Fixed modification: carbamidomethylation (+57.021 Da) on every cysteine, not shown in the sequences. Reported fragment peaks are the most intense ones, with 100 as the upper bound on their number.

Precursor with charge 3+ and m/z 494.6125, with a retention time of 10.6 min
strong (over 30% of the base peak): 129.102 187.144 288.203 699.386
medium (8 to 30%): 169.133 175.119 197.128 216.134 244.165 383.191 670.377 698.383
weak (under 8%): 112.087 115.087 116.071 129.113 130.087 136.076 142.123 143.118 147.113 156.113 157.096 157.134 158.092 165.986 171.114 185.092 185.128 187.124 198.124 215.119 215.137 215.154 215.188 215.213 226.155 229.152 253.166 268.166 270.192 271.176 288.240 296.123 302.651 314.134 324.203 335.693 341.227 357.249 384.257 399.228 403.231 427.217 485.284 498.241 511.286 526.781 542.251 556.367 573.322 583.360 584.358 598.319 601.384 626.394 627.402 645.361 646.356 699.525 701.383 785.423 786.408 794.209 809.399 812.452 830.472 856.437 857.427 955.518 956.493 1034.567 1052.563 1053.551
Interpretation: TISKPVADPSELPK 99%
PTMs: none
Elemental formula: C66H112N16O22
Theoretical neutral mass: 1480.8137 Da
Mass error: +1.3 ppm
Explained intensity: 37%
Backbone bonds with an ion: 9 of 13
Protein match: Glutamine synthetase (LOC100842712, I1J2T4)
Protein positions: 97-110
Peak annotations: 129.102 is y1-H2O; 130.087 is y1-NH3; 147.113 is y1; 187.144 is a2; 197.128 is b2-H2O; 215.137 is b2; 226.155 is y2-H2O; 244.165 is y2; 268.166 is int PVA; 296.123 is int PSE-H2O; 314.134 is int PSE; 335.693 is y6^2+; 357.249 is y3; 383.191 is int PVAD; 427.217 is int PSEL; 526.781 is y10^2+; 573.322 is y5; 626.394 is b6; 670.377 is y6; 812.452 is b8; 856.437 is y8; 955.518 is y9; 1052.563 is y10
Probably co-isolated: ALRLEDLR [z=2] - 175.119 is y1; 185.128 is b2; 288.203 is y2; 341.227 is b3; 403.231 is y3; 583.360 is b5; 645.361 is y5; 698.383 is b6

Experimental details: Sampled organism(s): Brachypodium distachyon. Experimental condition: material: leaf; health: healthy; extract: co-immunoprecipitation eluate, in-gel trypsin digest. For digestion, trypsin was used. The mass spectrometer used was Q Exactive HF, with HCD as the fragmentation method.